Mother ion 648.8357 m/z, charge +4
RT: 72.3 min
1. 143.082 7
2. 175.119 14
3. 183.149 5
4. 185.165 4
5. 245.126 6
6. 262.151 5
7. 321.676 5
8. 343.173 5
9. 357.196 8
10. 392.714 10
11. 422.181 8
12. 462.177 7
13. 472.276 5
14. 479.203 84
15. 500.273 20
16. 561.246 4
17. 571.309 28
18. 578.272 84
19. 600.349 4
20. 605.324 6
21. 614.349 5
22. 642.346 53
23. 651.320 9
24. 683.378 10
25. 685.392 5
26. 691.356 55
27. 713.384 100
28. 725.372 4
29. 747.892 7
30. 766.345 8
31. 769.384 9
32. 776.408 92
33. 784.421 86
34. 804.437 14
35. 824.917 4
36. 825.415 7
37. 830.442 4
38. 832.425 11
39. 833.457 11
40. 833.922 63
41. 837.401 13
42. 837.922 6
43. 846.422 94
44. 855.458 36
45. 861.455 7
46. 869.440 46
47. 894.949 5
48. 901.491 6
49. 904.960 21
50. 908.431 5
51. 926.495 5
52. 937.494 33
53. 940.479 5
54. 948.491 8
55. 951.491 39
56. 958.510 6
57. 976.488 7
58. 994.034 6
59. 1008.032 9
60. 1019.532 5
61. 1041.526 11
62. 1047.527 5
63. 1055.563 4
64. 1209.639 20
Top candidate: not identified
Precursor neutral mass: 2591.314 Da

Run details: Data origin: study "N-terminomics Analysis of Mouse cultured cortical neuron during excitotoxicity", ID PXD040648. Organism: Mus musculus. Sample conditions: strain: C57BL/6; material: primary cortical neurons (embryonic, 7 days in vitro); medium: neurobasal medium with B27; extract: N-terminal peptide enrichment (TAILS); fraction: fraction 1. For digestion, trypsin was used. Instrument = LTQ Orbitrap; fragmentation = HCD.